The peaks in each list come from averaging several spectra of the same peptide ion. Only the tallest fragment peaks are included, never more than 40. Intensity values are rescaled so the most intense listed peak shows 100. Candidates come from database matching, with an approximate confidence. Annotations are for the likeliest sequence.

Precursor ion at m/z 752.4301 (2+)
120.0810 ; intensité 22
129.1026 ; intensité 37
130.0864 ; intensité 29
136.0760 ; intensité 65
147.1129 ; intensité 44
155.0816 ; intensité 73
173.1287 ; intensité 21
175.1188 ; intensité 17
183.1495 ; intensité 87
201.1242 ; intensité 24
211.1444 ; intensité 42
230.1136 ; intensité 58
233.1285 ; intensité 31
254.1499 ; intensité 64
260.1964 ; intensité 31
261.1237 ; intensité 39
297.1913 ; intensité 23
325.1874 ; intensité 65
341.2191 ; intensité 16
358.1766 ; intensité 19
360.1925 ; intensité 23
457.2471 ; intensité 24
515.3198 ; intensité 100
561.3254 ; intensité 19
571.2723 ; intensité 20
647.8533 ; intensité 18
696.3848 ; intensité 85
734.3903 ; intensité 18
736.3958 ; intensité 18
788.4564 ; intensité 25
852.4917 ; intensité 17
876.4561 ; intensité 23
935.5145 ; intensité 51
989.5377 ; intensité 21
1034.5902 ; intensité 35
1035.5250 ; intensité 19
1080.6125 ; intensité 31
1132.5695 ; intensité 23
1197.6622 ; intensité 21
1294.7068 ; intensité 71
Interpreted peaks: y1+ 147.11 | y5+ 515.32 | y8+ 852.49 | y10+ 1080.61 | b2+ 155.08 | b3+ 254.15 | b4+ 325.19 | b9+ 876.46 | b10+ 989.54 | y1-H2O+ 129.10 | y1-NH3+ 130.09 | a4+ 297.19
Best match: PGVAVDLSHIPTAVK [99%]
PTMs: none; Calculated mass: 1502.8457 Da; Cleavages seen: 8 of 14; Protein match: Malate dehydrogenase (mdh, P61889); Protein positions: 40-54; Order not shown by the fragments: P1-G2, D6-L7, S8-H9, P11-V14

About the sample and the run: Sample origin: Escherichia coli. Fragmentation type: HCD.